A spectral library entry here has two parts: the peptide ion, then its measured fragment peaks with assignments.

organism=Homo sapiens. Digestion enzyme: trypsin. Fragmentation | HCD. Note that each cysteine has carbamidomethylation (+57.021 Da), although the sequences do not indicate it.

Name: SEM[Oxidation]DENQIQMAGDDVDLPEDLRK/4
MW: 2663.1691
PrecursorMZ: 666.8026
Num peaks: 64
167.08 5
175.09 4
184.11 5
189.09 10 a2
217.08 13 b2
226.08 5 EN-H2O internal
242.15 8 QI internal
244.09 7 EN internal
260.11 6 QM internal
263.07 6 M[Oxidation]D internal
288.08 9 GDD internal
288.20 7
303.21 5 y2
314.12 5
330.13 5
359.12 14 DEN internal
361.62 14
364.12 5 b3
370.13 9
376.13 5
379.21 14 y6 2+
392.11 6 EM[Oxidation]D internal
416.30 30 y3
425.65 10
435.76 5 y7 2+
451.17 6
459.68 5
479.15 9 b4
490.16 5
502.18 7
531.33 7 y4
542.81 5 y9 2+
573.22 8
590.18 6 b5-H2O
600.32 7 y10 2+
601.20 9
608.19 14 b5
629.33 9
634.22 6
657.83 5 y11 2+
660.37 5 y5
686.35 22 y12 2+
704.24 7
721.86 26 y13 2+
722.23 10 b6
739.26 6
757.42 100 y6
786.29 5 b7-CH4SO
787.39 27 y14 2+
814.30 6
815.26 6
832.28 8 b7-H2O
833.27 18 b7-NH3
842.41 16 y15-H2O 2+
842.90 34 y15-NH3 2+
850.29 43 b7
851.41 12 y15 2+
870.51 35 y7
963.37 6 b8
985.53 33 y8
1084.60 9 y9
1199.63 7 y10
1371.68 6 y12
1442.72 7 y13
Chance of being right: 99%

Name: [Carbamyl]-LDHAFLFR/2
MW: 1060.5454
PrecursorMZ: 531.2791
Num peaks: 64
201.12 7
209.10 9 HA internal
218.20 10
219.11 5 AF internal
225.10 8 DH-CO internal
229.12 9
253.09 17 DH internal
305.16 11 y2-NH3
322.19 19 y2
324.13 6 DHA internal
337.26 4
348.17 7
366.18 14
376.70 4
381.19 10 a3
381.26 8
387.21 5 y6-NH3 2+
392.15 7
393.22 21
395.72 72 y6 2+
409.18 15 b3
435.27 14 y3
435.72 7
444.23 9 b7 2+
446.25 15
453.23 34 y7 2+
470.26 4
480.22 11 b4
487.39 9
500.77 19
506.31 20
509.78 41
513.76 5
518.29 8
522.28 7 p-H2O 2+
522.77 16 p-NH3 2+
556.28 5
557.29 5
575.33 4
577.34 28
582.34 67 y4
615.31 14
627.29 5 b5
653.38 100 y5
672.35 36
676.36 9
682.40 9
688.37 8
706.39 47
716.36 5
734.36 9
740.37 5 b6
752.39 10
779.52 6
780.52 20
785.43 31
786.45 12
789.45 9
790.43 26 y6
805.46 11
858.38 8
884.50 5
893.61 17
905.46 18 y7
Chance of being right: 99%

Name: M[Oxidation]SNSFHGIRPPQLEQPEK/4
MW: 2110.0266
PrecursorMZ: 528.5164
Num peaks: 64
110.07 5 H immonium
129.10 4 y1-H2O
130.09 2 y1-NH3
147.11 6 y1
199.11 2
207.08 2 a2
227.10 3
235.07 3 b2
328.64 1
360.65 1 b6 2+
373.21 9 y3
483.00 3
483.25 2 y4-H2O
484.24 4 y4-NH3
487.26 14
487.51 26
487.76 14
492.74 1
496.75 3
497.00 8
497.25 5
501.26 7 y4
501.50 4
503.50 2
503.75 2
508.01 5
508.26 6
510.28 5 y13 3+
510.62 7 y13 3+ isotope
512.52 71 p-CH4SO 4+
512.77 100 p-CH4SO 4+ isotope
518.75 2
519.25 3
519.76 4
520.01 3
524.01 15 p-H2O 4+
524.26 35 p-NH3 4+
524.51 36 p-NH3 4+ isotope
538.27 2
559.30 2 y14 3+
559.64 4
574.79 1
583.22 1 b5
588.32 6 y15 3+
588.65 7 y15 3+ isotope
626.33 12 y16 3+
630.31 9 y5
649.33 13
652.67 2
653.00 5
655.34 24 y17 3+
658.67 24
662.66 3
667.88 2 y11 2+
668.00 2
668.35 1
686.84 3
696.39 19 y12 2+
743.39 4 y6
751.37 2
764.92 4 y13 2+
805.89 2 b14 2+
838.43 2 y14 2+
869.93 3 b15 2+
Chance of being right: 99%